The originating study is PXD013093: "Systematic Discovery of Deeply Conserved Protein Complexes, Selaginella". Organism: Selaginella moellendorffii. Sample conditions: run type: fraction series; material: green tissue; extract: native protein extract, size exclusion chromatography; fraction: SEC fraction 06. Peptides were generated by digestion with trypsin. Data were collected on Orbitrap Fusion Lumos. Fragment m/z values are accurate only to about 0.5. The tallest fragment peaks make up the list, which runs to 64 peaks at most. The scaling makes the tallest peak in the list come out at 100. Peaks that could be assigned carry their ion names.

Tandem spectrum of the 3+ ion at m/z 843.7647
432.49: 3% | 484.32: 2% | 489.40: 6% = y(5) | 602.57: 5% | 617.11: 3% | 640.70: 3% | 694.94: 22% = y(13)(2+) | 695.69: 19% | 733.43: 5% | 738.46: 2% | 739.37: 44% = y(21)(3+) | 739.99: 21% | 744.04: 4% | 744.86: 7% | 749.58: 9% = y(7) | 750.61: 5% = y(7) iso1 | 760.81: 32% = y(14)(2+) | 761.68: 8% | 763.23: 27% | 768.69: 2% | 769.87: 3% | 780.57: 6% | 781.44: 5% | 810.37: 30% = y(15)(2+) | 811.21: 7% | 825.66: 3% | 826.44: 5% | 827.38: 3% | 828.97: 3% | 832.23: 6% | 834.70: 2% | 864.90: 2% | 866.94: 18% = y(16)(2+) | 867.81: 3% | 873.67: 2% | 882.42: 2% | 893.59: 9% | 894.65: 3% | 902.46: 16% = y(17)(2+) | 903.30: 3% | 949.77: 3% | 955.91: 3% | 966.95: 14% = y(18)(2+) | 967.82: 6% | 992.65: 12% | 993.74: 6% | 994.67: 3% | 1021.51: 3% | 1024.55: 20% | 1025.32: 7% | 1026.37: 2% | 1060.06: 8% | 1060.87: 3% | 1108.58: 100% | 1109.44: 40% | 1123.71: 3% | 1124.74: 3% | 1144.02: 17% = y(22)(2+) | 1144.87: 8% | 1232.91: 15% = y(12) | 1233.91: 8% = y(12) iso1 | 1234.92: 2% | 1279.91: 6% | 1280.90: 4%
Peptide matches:
  ENAPADEALVMRPADSLFIGGISR 0.99
Formula: C109H177N31O36S
Calculated monoisotopic mass: 2528.2693 Da
Mass error: +1.2 ppm
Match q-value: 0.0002
Residues the ladder does not order: E1-N2, P4-D6, P13-L17, F18-I19, G20-R24